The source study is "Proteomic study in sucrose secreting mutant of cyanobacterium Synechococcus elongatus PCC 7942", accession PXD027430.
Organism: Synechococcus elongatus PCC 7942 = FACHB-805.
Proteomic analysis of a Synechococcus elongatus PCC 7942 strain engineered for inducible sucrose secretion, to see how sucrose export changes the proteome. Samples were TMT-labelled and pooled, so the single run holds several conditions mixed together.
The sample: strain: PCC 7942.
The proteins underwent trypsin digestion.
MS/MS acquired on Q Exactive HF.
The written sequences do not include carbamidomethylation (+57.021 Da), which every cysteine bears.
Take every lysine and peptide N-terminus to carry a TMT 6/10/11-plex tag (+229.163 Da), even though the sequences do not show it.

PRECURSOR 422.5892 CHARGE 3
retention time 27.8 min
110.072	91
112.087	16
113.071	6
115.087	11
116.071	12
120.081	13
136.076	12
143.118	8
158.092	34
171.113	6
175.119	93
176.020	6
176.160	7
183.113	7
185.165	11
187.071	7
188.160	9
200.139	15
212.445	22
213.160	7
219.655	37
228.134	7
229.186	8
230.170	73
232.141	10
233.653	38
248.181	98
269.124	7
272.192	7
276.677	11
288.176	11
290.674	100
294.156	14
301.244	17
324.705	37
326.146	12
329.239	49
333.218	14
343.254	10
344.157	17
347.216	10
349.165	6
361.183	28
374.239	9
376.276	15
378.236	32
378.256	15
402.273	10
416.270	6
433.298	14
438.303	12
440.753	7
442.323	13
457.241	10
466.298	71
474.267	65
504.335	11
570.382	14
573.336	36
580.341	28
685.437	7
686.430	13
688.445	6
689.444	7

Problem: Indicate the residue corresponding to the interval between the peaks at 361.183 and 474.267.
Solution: The peaks are 113.084 apart, matching leucine or isoleucine (L/I) with residue mass 113.084.

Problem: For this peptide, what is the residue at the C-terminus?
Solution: R (arginine).

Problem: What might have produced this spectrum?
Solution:
  VHNLVIGER: 99%

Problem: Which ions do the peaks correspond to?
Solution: 290.674 is b3^2, 175.119 is y1, 110.072 is imm. H, 230.170 is intact tag, 466.298 is b2, 474.267 is y4, 329.239 is b1, 233.653 is b2^2, 573.336 is y5, 158.092 is y1-NH3, 361.183 is y3, 580.341 is b3, 344.157 is y3-NH3, 301.244 is a1, 112.087 is imm. R-NH3, 200.139 is int(NL-CO), 438.303 is a2, 185.165 is int(LV-CO), 457.241 is y4-NH3, 347.216 is b4^2, 143.118 is int(IG-CO), 213.160 is int(LV), 228.134 is int(NL), 187.071 is int(GE), 171.113 is int(IG)